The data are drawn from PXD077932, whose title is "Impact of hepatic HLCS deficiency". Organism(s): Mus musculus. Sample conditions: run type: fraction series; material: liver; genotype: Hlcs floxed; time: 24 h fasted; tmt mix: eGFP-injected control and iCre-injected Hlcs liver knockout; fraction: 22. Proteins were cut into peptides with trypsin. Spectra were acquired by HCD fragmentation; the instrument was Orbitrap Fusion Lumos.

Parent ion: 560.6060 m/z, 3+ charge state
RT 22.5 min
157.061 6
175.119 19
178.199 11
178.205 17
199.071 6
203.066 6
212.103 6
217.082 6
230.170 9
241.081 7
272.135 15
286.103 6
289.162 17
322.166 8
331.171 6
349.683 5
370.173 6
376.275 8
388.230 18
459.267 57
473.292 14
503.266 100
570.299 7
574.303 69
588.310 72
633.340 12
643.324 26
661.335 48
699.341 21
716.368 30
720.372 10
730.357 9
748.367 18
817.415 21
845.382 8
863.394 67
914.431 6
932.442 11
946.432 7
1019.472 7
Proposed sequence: [+229.1629]-GTDASSDTQEAVNR (confidence 99%)
Modified residues: a TMT 6/10/11-plex tag on the N-terminus; Calculated monoisotopic mass: 1678.7961 Da; Intensity explained: 88%; Cleavages seen: 11 of 13; Organism: Mus musculus; Precursor neutral mass: 1678.796 Da
What each peak is: 175.119 y1 | 199.071 TD-H2O internal | 203.066 SD internal | 217.082 TD internal | 230.170 cleaved tag | 272.135 y2-NH3 | 289.162 y2 | 349.683 y6-H2O 2+ | 388.230 y3 | 459.267 y4 | 503.266 b3 | 570.299 y5-H2O | 574.303 b4 | 588.310 y5 | 633.340 a5 | 643.324 b5-H2O | 661.335 b5 | 699.341 y6-NH3 | 716.368 y6 | 720.372 a6 | 730.357 b6-H2O | 748.367 b6 | 817.415 y7 | 845.382 b7-H2O | 863.394 b7 | 914.431 y8-H2O | 932.442 y8 | 946.432 b8-H2O | 1019.472 y9